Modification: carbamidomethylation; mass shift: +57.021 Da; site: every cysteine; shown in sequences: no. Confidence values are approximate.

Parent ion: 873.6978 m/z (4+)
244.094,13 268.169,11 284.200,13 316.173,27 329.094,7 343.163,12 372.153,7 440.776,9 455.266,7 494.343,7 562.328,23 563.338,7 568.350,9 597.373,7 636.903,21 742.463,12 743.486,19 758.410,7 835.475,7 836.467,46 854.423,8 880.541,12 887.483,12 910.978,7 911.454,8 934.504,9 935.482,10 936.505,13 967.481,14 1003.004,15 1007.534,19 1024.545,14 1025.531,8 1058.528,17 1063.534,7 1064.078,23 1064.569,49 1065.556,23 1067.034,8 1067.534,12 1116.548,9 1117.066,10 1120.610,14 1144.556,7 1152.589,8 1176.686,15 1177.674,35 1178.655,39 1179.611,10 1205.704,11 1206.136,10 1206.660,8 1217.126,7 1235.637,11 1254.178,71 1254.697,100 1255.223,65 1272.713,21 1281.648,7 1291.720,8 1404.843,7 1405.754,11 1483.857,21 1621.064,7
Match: MALIQMGSVEEAVQALIDLHNHDLGEN(+0.98)HHLR (35%); or MALIQMGSVEEAVQALIDLHN(+0.98)HDLGENHHLR (20%)
Neutral mass: 3490.762 Da
Explained peaks (top candidate): 316.173 b3 | 562.328 y4 | 854.423 y22³⁺ | 967.481 y16²⁺ | 1003.004 y17²⁺ | 1058.528 y18-NH3²⁺ | 1067.034 y18²⁺ | 1067.534 y18²⁺ 13C | 1116.548 y19²⁺

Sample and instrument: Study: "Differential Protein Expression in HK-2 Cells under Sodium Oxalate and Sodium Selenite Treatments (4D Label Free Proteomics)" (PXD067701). The sample is from Homo sapiens. Sample conditions: strain: HK-2; material: cells; treatment: sodium oxalate. Digestion was done with trypsin. The peptide ions were fragmented by HCD; the mass spectrometer was Q Exactive.